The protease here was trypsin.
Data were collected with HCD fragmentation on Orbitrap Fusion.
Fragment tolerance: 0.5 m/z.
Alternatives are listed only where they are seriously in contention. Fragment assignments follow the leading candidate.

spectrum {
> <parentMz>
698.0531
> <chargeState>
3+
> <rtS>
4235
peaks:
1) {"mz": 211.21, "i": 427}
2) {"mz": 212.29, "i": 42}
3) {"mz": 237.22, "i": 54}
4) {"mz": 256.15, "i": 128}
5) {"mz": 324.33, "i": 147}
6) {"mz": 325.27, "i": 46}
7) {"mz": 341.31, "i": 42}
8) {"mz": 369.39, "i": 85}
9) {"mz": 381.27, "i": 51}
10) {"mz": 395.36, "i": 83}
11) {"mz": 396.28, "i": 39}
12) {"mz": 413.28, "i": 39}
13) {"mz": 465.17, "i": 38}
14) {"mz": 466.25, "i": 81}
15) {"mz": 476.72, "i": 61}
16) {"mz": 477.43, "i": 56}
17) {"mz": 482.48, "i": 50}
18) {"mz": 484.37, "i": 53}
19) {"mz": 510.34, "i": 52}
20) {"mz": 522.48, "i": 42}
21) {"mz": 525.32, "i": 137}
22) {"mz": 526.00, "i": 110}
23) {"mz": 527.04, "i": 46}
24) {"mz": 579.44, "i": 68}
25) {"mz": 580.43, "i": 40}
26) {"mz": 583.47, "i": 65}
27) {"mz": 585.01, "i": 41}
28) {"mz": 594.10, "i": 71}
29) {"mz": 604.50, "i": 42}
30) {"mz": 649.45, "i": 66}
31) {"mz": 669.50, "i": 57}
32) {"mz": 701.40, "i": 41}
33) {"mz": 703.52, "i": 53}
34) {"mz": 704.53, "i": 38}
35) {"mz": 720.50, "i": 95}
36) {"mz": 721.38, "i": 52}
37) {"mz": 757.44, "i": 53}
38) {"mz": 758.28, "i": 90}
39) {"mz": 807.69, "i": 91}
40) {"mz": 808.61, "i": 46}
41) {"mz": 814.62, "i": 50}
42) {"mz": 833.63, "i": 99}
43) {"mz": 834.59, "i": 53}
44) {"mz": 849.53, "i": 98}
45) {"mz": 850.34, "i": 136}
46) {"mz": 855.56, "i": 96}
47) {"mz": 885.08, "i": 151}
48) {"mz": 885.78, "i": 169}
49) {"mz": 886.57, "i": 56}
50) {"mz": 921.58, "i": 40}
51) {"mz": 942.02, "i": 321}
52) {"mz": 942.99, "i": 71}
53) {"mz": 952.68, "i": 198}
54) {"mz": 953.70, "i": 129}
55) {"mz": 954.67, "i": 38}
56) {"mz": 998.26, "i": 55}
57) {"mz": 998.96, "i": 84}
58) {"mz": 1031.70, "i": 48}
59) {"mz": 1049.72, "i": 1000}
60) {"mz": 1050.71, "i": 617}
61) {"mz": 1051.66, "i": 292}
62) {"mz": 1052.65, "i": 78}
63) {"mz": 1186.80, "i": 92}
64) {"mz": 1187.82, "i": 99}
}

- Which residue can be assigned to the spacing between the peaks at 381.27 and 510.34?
  Between the peaks lies a gap of 129.07, matching glutamate (E), for which the residue mass is 129.04.

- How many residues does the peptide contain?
  Residue count: 19.

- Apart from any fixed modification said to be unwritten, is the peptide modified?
  No, none to report.

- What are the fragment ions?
  b2 211.21
b3 324.33
y3 381.27
b4 395.36
b5 466.25
y4 510.34
b10(2+) 522.48
y9(2+) 525.32
b6 579.44
y10(2+) 594.10
y13(2+) 757.44
b8 807.69
b8 M+1 808.61
y15(2+) 849.53
y7 855.56
y16(2+) 885.08
y8 952.68
y8 M+1 953.70
y18(2+) 998.26
y9 1049.72
y9 M+1 1050.71
y10 1186.80

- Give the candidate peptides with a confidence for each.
  PLLAALIDVHPPPTFESFK
Reliability: 99%
Other contenders: none close